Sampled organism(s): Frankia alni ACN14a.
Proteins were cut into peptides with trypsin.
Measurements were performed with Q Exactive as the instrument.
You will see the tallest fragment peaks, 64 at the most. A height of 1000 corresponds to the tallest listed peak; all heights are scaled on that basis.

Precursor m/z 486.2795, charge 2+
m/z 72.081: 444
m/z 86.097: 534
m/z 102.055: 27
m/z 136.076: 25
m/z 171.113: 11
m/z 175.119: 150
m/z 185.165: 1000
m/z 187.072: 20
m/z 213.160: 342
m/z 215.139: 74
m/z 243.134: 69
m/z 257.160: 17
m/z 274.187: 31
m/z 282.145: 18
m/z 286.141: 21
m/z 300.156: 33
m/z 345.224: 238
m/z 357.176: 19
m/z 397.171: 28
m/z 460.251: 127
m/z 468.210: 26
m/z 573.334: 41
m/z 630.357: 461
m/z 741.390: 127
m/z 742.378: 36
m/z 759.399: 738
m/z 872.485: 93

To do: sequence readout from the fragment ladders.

Neutral precursor mass: 970.544 Da, from m/z 486.2795 at charge 2+.

Reading the y ions from the C-terminus, with water plus a proton (19.018) as the start:
y1 175.119: +156.101 = R
y2 274.187: +99.068 = V
y3 345.224: +71.037 = A
y4 460.251: +115.027 = D
y5 573.334: +113.083 = L/I
y6 630.357: +57.023 = G
y7 759.399: +129.042 = E
y8 872.485: +113.086 = L/I
Remaining mass between the last y ion and MH+: 99.07 = V

Result: VLEGLDAVR, 970.545 Da (calculated). Note that the steps do not separate L from I.

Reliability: 0.99
Annotation: immonium V 72.08; immonium L/I 86.10; immonium E 102.06; GL internal 171.11; y1 175.12; a2 185.17; EG internal 187.07; b2 213.16; LE-28 internal 215.14; LE internal 243.13; y2-17 257.16; y2 274.19; LEG-18 internal 282.15; GLD internal 286.14; LEG internal 300.16; y3 345.22; GLDA internal 357.18; y4 460.25; y5 573.33; y6 630.36; y7-18 741.39; y7-17 742.38; y7 759.40; y8 872.49